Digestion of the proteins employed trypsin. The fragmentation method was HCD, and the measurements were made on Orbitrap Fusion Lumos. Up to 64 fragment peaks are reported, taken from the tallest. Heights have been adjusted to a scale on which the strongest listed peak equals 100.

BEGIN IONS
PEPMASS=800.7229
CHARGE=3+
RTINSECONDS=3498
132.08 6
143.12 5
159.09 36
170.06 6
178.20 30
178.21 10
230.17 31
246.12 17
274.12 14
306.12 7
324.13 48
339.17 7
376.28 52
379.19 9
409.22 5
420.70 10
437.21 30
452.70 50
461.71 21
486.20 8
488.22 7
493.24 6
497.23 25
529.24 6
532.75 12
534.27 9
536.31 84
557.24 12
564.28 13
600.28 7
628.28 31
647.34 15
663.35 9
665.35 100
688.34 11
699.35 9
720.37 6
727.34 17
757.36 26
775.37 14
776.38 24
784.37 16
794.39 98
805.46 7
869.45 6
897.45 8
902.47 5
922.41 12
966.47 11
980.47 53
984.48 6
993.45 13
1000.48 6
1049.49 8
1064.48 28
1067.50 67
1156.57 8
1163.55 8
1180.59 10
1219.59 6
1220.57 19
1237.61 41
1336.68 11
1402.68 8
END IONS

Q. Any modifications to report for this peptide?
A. Yes, it carries oxidation on M9, carbamidomethylation on C19 and a TMT 6/10/11-plex tag on K20.

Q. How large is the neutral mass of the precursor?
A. 2399.147 Da, the result of (m/z minus 1.00728) times 3.

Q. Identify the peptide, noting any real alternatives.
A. DAHLPPGSM[+15.9949]AAVGLSWEEC[+57.0215]K[+229.1629] (very high)

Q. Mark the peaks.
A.
imm(W): 159.09
tag ion: 230.17
internal-SW-CO: 246.12
internal-SW: 274.12
b3-H2O: 306.12
b3: 324.13
internal-PPGS: 339.17
y1: 376.28
b8-H2O²⁺: 379.19
a4: 409.22
b4: 437.21
b9-H2O²⁺: 452.70
b9²⁺: 461.71
internal-PPGSM[+15.9949]: 486.20
b10-H2O²⁺: 488.22
b10²⁺: 497.23
b11²⁺: 532.75
b5: 534.27
y2: 536.31
internal-PPGSM[+15.9949]A: 557.24
y3-H2O: 647.34
y3: 665.35
b7: 688.34
b8-H2O: 757.36
b8: 775.37
y4-H2O: 776.38
y4: 794.39
b9: 922.41
y5: 980.47
b10: 993.45
b11-CH4SO: 1000.48
y6-H2O: 1049.49
b11: 1064.48
y6: 1067.50
b13-CH4SO: 1156.57
b12: 1163.55
y7: 1180.59
y8-H2O: 1219.59
b13: 1220.57
y8: 1237.61
y9: 1336.68
b15-H2O: 1402.68

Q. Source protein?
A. Fatty acid synthase (Fasn, P19096), residues 612 to 631.

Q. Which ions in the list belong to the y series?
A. y1, y2, y3, y4, y5, y6, y7, y8 and y9.